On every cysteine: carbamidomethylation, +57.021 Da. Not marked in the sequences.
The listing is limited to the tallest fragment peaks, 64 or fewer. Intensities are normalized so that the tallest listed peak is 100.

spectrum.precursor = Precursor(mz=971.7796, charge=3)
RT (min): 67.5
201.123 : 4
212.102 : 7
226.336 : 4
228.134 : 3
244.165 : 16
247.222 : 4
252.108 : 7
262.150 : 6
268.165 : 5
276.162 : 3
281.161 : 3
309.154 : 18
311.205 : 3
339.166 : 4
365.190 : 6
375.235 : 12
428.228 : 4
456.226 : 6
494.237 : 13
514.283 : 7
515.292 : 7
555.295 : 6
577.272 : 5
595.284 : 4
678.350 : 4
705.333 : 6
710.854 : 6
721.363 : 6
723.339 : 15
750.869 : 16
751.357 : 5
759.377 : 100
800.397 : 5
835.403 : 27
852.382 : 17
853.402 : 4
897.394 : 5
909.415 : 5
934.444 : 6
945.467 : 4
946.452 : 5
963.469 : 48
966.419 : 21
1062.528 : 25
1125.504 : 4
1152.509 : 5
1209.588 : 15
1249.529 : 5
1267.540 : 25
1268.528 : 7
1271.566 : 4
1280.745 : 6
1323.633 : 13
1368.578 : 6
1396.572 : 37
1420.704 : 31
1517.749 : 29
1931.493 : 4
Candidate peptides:
* HNLETQEGGWDEPPNFVQNSMQLSR (confidence 99%)
Mods: none | Calculated monoisotopic mass: 2912.3148 Da | Error: +0.8 ppm | Explained intensity: 81% | Species: Homo sapiens
What each peak is:
759.377 → y13++
963.469 → y8
1396.572 → b12
1420.704 → y12
1517.749 → y13
835.403 → y7
1267.540 → b11
1062.528 → y9
966.419 → b9
309.154 → y5-NH3++
852.382 → b7
750.869 → y13-NH3++
1209.588 → y10
723.339 → b6
1323.633 → y11
494.237 → b4
375.235 → y3
212.102 → int. PN
252.108 → b2
710.854 → y12++
365.190 → b3
262.150 → y2
705.333 → b6-H2O
1368.578 → a12
721.363 → y6
909.415 → b8
1152.509 → b10
577.272 → b5-H2O
946.452 → y8-NH3
1249.529 → b11-H2O
595.284 → b5
945.467 → y8-H2O
201.123 → int. LS
228.134 → int. NL

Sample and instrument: The sample comes from Homo sapiens. Recorded for this sample: clinical group: rheumatoid arthritis; material: CD14+ monocytes; treatment: tocilizumab; time: 4 months; method: LC-MS/MS Q Exactive. Ions fragmented via HCD.